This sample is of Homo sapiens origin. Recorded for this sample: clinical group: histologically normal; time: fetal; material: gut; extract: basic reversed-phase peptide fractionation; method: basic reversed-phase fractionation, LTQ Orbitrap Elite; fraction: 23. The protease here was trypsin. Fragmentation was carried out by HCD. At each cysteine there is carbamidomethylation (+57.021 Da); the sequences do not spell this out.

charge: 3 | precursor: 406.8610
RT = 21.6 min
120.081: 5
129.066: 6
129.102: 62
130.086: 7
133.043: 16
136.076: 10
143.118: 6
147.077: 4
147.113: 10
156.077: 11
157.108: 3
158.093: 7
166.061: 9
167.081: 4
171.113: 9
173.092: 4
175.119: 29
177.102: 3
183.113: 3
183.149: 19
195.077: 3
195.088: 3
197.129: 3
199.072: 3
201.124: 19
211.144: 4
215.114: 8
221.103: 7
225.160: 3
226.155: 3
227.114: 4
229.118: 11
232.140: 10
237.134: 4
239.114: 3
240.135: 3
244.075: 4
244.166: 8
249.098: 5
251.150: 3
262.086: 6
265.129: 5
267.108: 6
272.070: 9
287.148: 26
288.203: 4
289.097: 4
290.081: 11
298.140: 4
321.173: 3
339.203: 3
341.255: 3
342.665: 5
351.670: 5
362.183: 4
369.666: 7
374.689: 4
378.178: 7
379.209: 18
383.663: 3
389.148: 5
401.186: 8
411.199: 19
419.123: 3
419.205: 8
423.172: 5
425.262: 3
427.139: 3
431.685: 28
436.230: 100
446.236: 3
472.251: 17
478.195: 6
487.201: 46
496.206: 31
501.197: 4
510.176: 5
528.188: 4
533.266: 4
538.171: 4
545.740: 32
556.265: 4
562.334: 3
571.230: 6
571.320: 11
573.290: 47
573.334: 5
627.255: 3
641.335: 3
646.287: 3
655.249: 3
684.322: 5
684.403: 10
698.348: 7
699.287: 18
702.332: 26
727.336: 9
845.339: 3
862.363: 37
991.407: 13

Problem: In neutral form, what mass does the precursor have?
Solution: With 1.00728 as the proton mass, (m/z − 1.00728) × 3 = 1217.561 Da.

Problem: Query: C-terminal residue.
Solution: R, arginine.

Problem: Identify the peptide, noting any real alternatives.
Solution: KVECEHGFGR (almost certain)

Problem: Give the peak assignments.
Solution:
| m/z | ion |
|---|---|
| 120.081 | imm F |
| 133.043 | imm C(cam) |
| 157.108 | y1-H2O |
| 158.093 | y1-NH3 |
| 175.119 | y1 |
| 195.088 | internal HG |
| 201.124 | internal VE-CO |
| 211.144 | b2-NH3 |
| 215.114 | y2-NH3 |
| 229.118 | internal VE |
| 232.140 | y2 |
| 239.114 | internal EH-CO |
| 249.098 | internal EH-H2O |
| 262.086 | internal EC-CO |
| 267.108 | internal EH |
| 272.070 | internal EC-H2O |
| 287.148 | y5++ |
| 290.081 | internal EC |
| 339.203 | b3-H2O |
| 342.665 | y6-H2O++ |
| 351.670 | y6++ |
| 362.183 | y3-NH3 |
| 379.209 | y3 |
| 383.663 | b6-NH3++ |
| 389.148 | internal VEC |
| 401.186 | prec-NH3+++ |
| 419.123 | internal ECE |
| 419.205 | y4-NH3 |
| 423.172 | y7-NH3++ |
| 427.139 | internal CEH |
| 431.685 | y7++ |
| 436.230 | y4 |
| 487.201 | y8-H2O++ |
| 496.206 | y8++ |
| 545.740 | y9++ |
| 556.265 | y5-NH3 |
| 573.290 | y5 |
| 646.287 | b5 |
| 684.322 | y6-H2O |
| 702.332 | y6 |
| 845.339 | y7-NH3 |
| 862.363 | y7 |
| 991.407 | y8 |

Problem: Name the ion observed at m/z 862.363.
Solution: The ion at m/z 862.363 is y7, corresponding to the last 7 residues (CEHGFGR), charge 1+.

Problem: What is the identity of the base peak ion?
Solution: At m/z 436.230: y4, corresponding to the last 4 residues (GFGR), charge 1+.

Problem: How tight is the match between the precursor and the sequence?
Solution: By calculation the m/z is 406.8610, which means an error of 0.0 ppm.